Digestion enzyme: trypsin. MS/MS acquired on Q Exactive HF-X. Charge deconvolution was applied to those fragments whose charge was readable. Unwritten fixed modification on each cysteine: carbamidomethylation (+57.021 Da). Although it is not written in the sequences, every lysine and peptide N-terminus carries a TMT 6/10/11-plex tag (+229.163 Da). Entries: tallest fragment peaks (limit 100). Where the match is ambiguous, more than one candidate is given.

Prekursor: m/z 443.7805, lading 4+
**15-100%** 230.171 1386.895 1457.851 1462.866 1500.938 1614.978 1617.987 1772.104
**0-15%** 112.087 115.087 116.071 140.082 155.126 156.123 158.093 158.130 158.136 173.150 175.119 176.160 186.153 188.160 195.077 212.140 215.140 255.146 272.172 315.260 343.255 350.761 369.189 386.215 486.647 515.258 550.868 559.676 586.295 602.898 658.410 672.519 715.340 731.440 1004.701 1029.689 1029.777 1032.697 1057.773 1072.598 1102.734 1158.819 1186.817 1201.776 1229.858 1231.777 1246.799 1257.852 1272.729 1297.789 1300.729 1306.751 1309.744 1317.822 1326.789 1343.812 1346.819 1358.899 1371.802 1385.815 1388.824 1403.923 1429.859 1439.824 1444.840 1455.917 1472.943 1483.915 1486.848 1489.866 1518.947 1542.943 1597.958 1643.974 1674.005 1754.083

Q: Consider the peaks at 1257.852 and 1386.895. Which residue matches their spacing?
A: A gap of 129.043 fits glutamate (E), residue mass 129.043.

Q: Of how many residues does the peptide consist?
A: 9 residues in total.

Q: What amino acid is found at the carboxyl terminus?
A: Arginine [R].

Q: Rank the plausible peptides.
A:
* LKKEAENPR [99%]

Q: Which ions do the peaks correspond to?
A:
175.119  y1 +R
272.172  y2 +P
386.215  y3 +N
515.258  y4 +E
586.295  y5 +A
715.340  y6 +E
1072.598  y7 +K
1429.859  y8 +K
343.255  b1 +L
350.761  b2^2 +K
1057.773  b3 +K
1186.817  b4 +E
1257.852  b5 +A
1386.895  b6 +E
1500.938  b7 +N
158.093  y1-NH3
255.146  y2-NH3
369.189  y3-NH3
1483.915  b7-NH3
315.260  a1
672.519  a2
1029.777  a3
1158.819  a4
1229.858  a5
1358.899  a6
1472.943  a7
1772.104  precursor
112.087  immonium R-NH3
230.171  tag ion

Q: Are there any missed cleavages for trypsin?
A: 2 left uncut: after K2 and K3.

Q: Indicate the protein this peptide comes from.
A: Splicing factor 3A subunit 1 (SF3A1, Q15459), residues 229 to 237.

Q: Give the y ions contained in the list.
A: y1, y2, y3, y4, y5, y6, y7 and y8.

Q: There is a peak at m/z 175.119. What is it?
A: For m/z 175.119, the assignment is y1: the last residue (R), charge 1+.